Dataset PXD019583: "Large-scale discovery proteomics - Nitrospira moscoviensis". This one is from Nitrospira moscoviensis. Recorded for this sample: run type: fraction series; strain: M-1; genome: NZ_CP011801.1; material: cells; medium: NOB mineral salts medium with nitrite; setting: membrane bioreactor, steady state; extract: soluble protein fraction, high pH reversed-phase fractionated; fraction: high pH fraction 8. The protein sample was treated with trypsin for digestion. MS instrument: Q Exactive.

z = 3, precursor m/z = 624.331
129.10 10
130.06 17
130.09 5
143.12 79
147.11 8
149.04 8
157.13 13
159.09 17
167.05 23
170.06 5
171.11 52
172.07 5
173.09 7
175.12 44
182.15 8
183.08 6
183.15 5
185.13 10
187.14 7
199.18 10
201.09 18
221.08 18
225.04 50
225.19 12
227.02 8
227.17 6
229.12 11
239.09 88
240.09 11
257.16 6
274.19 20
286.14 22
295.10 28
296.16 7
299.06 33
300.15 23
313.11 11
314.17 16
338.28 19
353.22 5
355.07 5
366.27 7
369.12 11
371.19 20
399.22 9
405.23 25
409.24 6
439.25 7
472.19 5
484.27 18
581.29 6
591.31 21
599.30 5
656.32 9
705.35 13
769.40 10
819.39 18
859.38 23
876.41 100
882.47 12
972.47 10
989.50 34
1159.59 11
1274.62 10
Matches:
#1 AVEALIDGLLGNNWMVR: 99%
Formula: C83H135N23O24S
Calculated mass: 1869.9771 Da
Backbone bonds with an ion: 15 of 16
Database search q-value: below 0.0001
Source protein: HEAT repeat domain-containing protein (NITMOv2_4496, A0A0K2GIV2)
Residues: 160-176
Observed mass: 1869.971 Da
Stretches of unproven order: A1-V2
Annotation:
129.10 10 none
130.06 17 none
130.09 5 none
143.12 79 a2+
147.11 8 none
149.04 8 none
157.13 13 internal AL-CO
159.09 17 W immonium
167.05 23 none
170.06 5 none
171.11 52 b2+
172.07 5 internal GN
173.09 7 internal EA-CO
175.12 44 y1+
182.15 8 none
183.08 6 internal EA-H2O
183.15 5 none
185.13 10 internal AL
187.14 7 none
199.18 10 internal LI-CO
201.09 18 internal EA
221.08 18 none
225.04 50 none
225.19 12 none
227.02 8 none
227.17 6 internal LI
229.12 11 internal VE
239.09 88 none
240.09 11 none
257.16 6 y2-NH3+
274.19 20 y2+
286.14 22 internal IDG
295.10 28 none
296.16 7 y4++
299.06 33 none
300.15 23 b3+
313.11 11 none
314.17 16 internal EAL
338.28 19 none
353.22 5 none
355.07 5 none
366.27 7 none
369.12 11 none
371.19 20 b4+
399.22 9 internal LIDG
405.23 25 y3+
409.24 6 none
439.25 7 none
472.19 5 internal GNNW
484.27 18 b5+
581.29 6 none
591.31 21 y4+
599.30 5 none
656.32 9 none
705.35 13 y5+
769.40 10 b8+
819.39 18 y6+
859.38 23 y7-NH3+
876.41 100 y7+
882.47 12 none
972.47 10 y8-NH3+
989.50 34 y8+
1159.59 11 y10+
1274.62 10 y11+